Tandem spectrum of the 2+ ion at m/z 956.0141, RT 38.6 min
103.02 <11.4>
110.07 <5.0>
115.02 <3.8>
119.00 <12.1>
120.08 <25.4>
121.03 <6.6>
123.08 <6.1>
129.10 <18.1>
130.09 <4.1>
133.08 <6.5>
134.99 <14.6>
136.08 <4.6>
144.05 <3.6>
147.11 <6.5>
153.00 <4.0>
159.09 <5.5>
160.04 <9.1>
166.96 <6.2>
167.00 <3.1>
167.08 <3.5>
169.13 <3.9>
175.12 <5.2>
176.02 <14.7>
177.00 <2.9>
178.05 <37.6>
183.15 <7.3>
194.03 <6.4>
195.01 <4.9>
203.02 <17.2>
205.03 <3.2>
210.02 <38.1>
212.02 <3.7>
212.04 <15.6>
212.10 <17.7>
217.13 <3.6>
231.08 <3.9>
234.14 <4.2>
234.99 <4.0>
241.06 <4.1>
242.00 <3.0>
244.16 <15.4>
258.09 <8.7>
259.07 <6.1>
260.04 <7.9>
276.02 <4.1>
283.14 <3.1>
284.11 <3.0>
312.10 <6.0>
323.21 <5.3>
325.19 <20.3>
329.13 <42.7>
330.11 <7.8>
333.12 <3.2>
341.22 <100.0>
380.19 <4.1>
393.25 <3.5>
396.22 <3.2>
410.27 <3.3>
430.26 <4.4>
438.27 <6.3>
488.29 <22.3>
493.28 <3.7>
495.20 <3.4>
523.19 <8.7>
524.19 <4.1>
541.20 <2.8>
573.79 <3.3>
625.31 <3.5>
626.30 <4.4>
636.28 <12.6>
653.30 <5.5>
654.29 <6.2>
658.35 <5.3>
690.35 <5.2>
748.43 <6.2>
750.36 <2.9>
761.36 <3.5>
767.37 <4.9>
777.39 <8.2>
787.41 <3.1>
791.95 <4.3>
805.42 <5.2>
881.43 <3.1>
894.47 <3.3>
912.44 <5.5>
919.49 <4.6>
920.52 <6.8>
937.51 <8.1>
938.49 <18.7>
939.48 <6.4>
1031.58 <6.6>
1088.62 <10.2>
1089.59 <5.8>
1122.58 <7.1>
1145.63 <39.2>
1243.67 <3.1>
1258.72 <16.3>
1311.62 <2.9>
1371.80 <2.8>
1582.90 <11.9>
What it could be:
  C(+57.02)PAPNLLGGPSVFIFPPK (confidence 0.99)
Elemental formula: C91H139N21O22S
Error: +0.6 ppm
Intensity explained: 48%
Bond coverage: 12 of 17
Labelled peaks: immonium F 120.08; y1-H2O 129.10; y1-NH3 130.09; y1 147.11; internal-GGP 212.10; y2 244.16; b2 258.09; internal-APN 283.14; y3-H2O 323.21; internal-PNL 325.19; b3 329.13; y3 341.22; internal-PAPN 380.19; internal-APNL 396.22; internal-PNLL 438.27; y4 488.29; internal-PAPNL 493.28; b5-NH3 523.19; a6 625.31; b6-NH3 636.28; b6 653.30; y6 748.43; y15²⁺ 791.95; y9 1031.58; y10 1088.62; y11 1145.63; y12 1258.72; y13 1371.80; y15 1582.90

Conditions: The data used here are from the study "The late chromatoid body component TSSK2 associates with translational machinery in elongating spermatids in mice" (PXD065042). The sample material stems from Mus musculus. The protein sample was treated with trypsin for digestion. Which instrument and fragmentation? Q Exactive HF and HCD.